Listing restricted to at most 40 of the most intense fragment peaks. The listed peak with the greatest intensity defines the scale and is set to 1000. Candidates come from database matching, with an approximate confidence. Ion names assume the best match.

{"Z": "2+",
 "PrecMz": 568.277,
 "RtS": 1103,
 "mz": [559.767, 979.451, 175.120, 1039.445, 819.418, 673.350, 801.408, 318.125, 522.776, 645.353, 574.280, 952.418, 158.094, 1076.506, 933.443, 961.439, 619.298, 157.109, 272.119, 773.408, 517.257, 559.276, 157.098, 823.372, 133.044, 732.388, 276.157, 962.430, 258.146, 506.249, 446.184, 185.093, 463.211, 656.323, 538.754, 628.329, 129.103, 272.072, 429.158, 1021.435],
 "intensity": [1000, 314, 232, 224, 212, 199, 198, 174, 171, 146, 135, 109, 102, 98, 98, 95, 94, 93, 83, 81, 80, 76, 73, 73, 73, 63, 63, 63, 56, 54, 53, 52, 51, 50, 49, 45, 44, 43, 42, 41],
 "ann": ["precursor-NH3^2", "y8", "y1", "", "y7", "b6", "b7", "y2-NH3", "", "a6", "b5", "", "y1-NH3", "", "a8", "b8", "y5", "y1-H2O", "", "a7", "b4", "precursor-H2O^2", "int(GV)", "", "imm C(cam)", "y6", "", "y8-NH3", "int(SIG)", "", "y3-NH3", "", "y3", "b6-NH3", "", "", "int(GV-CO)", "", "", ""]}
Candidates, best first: {"RC(+57.02)SIGVQC(+57.02)R": "99%"}
Modifications: carbamidomethylation on C2 and carbamidomethylation on C8
Formula: C43H78N18O14S2
Cleavages seen: 8 of 8
Source protein: Uncharacterized protein LOC113496134 (LOC113496134, A0A7E5VRY9)
Protein positions: 326-334
Organism: Trichoplusia ni

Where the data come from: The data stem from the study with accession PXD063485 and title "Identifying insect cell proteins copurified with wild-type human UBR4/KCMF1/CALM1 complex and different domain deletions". The material is from Trichoplusia ni. Recorded for this sample: strain: High Five cells; material: purified recombinant human UBR4/KCMF1/CALM1 complex with copurified insect proteins; extract: HisTrap affinity and size-exclusion purification. Digestion was done with trypsin. Instrument and fragmentation method: Orbitrap Exploris 480, HCD.